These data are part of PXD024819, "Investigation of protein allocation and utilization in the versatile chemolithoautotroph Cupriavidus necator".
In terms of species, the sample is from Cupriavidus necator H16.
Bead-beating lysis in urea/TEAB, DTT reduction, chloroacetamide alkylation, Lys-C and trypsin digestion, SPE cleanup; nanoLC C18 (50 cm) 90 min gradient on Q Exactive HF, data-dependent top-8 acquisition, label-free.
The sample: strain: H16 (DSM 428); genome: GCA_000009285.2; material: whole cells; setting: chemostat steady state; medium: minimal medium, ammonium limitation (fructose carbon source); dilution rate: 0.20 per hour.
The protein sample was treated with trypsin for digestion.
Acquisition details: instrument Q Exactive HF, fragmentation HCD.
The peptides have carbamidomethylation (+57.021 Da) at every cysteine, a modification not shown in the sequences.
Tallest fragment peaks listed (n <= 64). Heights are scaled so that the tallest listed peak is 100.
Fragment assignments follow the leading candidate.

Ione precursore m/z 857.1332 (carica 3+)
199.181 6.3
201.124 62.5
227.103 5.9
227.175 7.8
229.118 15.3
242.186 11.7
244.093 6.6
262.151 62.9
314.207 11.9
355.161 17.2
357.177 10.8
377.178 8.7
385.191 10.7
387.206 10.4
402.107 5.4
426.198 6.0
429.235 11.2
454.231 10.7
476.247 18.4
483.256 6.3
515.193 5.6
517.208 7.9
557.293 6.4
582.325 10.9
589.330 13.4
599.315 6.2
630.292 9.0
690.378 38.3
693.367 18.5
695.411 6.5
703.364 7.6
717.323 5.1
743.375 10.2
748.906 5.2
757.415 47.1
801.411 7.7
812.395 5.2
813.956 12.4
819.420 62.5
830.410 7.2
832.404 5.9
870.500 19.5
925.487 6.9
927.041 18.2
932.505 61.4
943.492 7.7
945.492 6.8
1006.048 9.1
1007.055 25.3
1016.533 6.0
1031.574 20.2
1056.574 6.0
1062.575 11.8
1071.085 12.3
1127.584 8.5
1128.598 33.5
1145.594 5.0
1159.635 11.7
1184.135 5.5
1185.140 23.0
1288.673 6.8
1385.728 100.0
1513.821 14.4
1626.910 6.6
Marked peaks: LL-CO internal (199.181), b2 (201.124), PE internal (227.103), LL internal (227.175), LD internal (229.118), LK internal (242.186), DQ internal (244.093), y2 (262.151), b3 (314.207), PEQ internal (355.161), LDQ internal (357.177), y3 (377.178), CLL internal (387.206), b4 (429.235), PEQV internal (454.231), y4 (476.247), KPEQ internal (483.256), LDQC internal (517.208), b5 (557.293), y5 (589.330), y6 (690.378), y12²⁺ (693.367), b6 (717.323), y13-NH3²⁺ (748.906), y13²⁺ (757.415), y7-H2O (801.411), b7-H2O (812.395), y14²⁺ (813.956), y7 (819.420), b7 (830.410), y15²⁺ (870.500), b8-H2O (925.487), y16²⁺ (927.041), y8 (932.505), b8 (943.492), y17²⁺ (1007.055), y9 (1031.574), b9 (1056.574), y18-NH3²⁺ (1062.575), y18²⁺ (1071.085), y19²⁺ (1128.598), y10 (1159.635), y20²⁺ (1185.140), y11 (1288.673), y12 (1385.728), y13 (1513.821), y14 (1626.910)
Best candidate: SLLDQCLLLKPEQVIETIVDSR (very high)
PTMs: only the fixed ones | Mass error: -2.1 ppm | Matched intensity: 88% | Bond coverage: 19 of 21 | Neutral mass: 2568.378 Da | Stretches of unproven order: S1-L2, S21-R22